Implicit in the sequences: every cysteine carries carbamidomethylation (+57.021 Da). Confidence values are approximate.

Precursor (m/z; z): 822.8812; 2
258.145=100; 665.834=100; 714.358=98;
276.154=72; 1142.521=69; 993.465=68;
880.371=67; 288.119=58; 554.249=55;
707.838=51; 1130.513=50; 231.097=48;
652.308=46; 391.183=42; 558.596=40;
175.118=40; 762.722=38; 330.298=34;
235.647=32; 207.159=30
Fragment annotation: 276.154 (y2), 391.183 (y3), 554.249 (y4), 880.371 (y6), 993.465 (y7), 1130.513 (y8), 707.838 (y11²⁺), 231.097 (b2), 288.119 (b3), 652.308 (b6), 258.145 (y2-H2O)
Possible peptides:
- TEGLNHIYYYDEK	99%
PTMs: none; Molecular formula: C75H105N17O25; Calculated monoisotopic mass: 1643.7468 Da; Share of listed intensity explained: 58%; Bonds covered: 8 of 12; Organism: Aquifex aeolicus; Measured neutral mass: 1643.748 Da; Termini: one end was not made by the enzyme

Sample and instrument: Material from Aquifex aeolicus was analysed. Cells lysed, total soluble and membrane proteins solubilised in 5% SDS, trypsin digested on S-Trap micro columns; nano-LC C18 (EASY-spray) on Q Exactive Plus, top-10 data-dependent acquisition, Proteome Discoverer/Sequest search. The protease used was trypsin. Method used for fragmentation: HCD.